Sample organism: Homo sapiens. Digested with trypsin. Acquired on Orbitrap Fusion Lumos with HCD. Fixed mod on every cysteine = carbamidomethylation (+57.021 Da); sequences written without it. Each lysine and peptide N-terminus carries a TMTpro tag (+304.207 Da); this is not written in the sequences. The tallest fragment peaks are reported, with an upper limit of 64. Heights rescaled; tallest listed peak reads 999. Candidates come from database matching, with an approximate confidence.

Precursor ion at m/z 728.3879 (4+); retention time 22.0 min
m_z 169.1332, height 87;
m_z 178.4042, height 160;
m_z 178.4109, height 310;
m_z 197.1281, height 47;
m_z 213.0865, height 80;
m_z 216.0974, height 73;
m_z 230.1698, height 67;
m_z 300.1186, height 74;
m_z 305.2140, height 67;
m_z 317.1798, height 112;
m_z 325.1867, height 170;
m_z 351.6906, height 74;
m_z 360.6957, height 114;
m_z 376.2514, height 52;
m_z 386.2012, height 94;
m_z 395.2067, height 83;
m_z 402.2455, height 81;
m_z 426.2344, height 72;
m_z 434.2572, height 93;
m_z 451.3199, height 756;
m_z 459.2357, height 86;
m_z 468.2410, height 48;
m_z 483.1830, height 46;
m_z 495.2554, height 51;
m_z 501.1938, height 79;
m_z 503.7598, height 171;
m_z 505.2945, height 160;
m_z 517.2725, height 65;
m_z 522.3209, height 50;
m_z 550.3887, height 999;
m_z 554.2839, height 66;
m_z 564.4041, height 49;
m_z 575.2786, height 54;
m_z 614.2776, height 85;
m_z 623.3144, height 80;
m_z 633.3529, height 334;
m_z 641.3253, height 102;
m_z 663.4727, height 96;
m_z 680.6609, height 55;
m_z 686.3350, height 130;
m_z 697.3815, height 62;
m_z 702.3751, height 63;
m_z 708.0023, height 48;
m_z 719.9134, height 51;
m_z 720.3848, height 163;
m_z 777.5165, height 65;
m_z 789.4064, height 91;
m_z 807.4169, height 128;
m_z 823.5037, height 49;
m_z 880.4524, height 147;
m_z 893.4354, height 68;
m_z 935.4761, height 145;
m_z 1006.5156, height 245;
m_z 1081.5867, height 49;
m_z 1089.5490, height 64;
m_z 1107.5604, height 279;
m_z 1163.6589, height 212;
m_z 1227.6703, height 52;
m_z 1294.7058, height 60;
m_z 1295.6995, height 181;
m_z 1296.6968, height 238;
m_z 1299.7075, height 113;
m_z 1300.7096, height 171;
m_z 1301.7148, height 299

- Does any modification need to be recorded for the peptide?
  No, nothing to report.

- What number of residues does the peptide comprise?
  22 amino acid residues.

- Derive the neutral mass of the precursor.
  Evaluating 4 × (m/z − 1.00728) gives 2909.522 Da.

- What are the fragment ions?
  - internal-PV-CO, 169.1332
- internal-PV, 197.1281
- internal-PD, 213.0865
- internal-QS, 216.0974
- internal-PDS, 300.1186
- cleaved tag, 305.2140
- internal-PVQ, 325.1867
- internal-TPVQ, 426.2344
- b1, 434.2572
- y1, 451.3199
- internal-PDSSN, 501.1938
- b2, 505.2945
- y2, 550.3887
- internal-PDSSNI, 614.2776
- b3, 633.3529
- internal-PVQTSQ, 641.3253
- y3, 663.4727
- b4-H2O, 702.3751
- b4, 720.3848
- y4, 777.5165
- b5-H2O, 789.4064
- b5, 807.4169
- b6, 935.4761
- b7, 1006.5156
- b8-H2O, 1089.5490
- b8, 1107.5604
- y8, 1163.6589

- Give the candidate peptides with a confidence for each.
  EAQSSQATPVQTSQPDSSNIVK, secure